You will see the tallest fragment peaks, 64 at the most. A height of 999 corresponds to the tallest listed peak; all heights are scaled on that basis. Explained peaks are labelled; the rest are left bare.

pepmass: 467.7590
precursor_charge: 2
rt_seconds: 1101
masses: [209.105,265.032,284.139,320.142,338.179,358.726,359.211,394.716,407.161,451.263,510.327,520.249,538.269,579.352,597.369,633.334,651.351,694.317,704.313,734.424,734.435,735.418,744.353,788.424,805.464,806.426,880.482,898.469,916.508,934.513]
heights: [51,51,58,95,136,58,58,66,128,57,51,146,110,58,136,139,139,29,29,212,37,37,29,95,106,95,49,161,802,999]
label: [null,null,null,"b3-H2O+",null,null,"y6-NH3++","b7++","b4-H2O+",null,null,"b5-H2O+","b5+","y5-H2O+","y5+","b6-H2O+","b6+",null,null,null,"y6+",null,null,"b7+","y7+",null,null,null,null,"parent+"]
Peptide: EAHSLIHK (99%)
PTMs: none
Chemical formula: C41H67N13O12
Calculated mass: 933.5032 Da
Error: +0.2 ppm
Intensity explained: 55%
Bond coverage: 6 of 7
Precursor neutral mass: 933.503 Da

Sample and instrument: Organism: Xenopus laevis. The study asks which chromatin-bound and nuclear proteins interact with Polo-like kinase 1 during unperturbed DNA replication in Xenopus egg extracts. Sperm nuclei replicated in extract for 15 or 60 minutes were cross-linked, their chromatin was sheared, and it was immunoprecipitated with anti-Plk1 or pre-immune control serum before shotgun proteomics. Sample conditions: material: chromatin immunoprecipitate from sperm nuclei replicated in egg extract; extract: formaldehyde cross-linked chromatin immunoprecipitation, in-gel tryptic digest. Enzymatic digestion was performed using trypsin. Recorded on TripleTOF 4600.